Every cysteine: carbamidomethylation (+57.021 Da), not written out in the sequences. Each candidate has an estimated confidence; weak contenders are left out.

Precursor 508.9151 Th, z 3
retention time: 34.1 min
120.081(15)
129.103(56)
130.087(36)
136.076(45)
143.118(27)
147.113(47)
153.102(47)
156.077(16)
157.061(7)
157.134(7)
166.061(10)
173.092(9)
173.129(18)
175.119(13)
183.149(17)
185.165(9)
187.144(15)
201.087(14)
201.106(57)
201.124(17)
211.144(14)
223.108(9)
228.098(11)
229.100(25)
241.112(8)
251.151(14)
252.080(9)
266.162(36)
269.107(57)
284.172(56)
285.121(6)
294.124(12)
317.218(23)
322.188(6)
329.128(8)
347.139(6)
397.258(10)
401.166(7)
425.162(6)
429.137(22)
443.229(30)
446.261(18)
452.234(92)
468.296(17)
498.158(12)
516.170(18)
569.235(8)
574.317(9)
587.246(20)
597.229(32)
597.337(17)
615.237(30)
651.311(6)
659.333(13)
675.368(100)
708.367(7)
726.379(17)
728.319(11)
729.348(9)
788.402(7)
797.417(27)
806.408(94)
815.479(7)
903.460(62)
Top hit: MHCSVLAEEAIHK
Estimated confidence: high
Mods: only the fixed ones; Formula: C64H105N19O20S2; Theoretical neutral mass: 1523.7225 Da; Precursor mass error: +0.7 ppm; Explained intensity: 38%; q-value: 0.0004; Order not shown by the fragments: M1-H2
Labelled peaks: 129.103: y1-H2O, 130.087: y1-NH3, 147.113: y1, 241.112: a2, 266.162: y2-H2O, 269.107: b2, 284.172: y2, 322.188: internal AIH, 329.128: internal CSV-H2O, 347.139: internal CSV, 397.258: y3, 401.166: internal AEEA, 429.137: b3, 468.296: y4, 498.158: b4-H2O, 516.170: b4, 587.246: a5, 597.229: b5-H2O, 597.337: y5, 615.237: b5, 708.367: y6-H2O, 726.379: y6, 728.319: b6, 797.417: y7

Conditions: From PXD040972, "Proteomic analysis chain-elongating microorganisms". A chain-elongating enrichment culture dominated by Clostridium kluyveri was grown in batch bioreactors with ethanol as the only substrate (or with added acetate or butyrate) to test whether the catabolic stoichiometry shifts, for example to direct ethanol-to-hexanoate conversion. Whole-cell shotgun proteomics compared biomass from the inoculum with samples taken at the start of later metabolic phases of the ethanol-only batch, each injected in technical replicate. Cell pellets lysed by bead beating in TEAB/NaDOC/B-PER, TCA precipitation, reduction, alkylation, trypsin digestion, HLB SPE; nanoLC C18 (EASY-nLC 1200) with Q Exactive Plus Orbitrap, DDA top 10, label-free quantification. Conditions of this sample: organism: Clostridium kluyveri-dominated enrichment culture; material: cell pellet; medium: mineral medium. Proteins were cut into peptides with trypsin. Spectra were acquired by HCD fragmentation.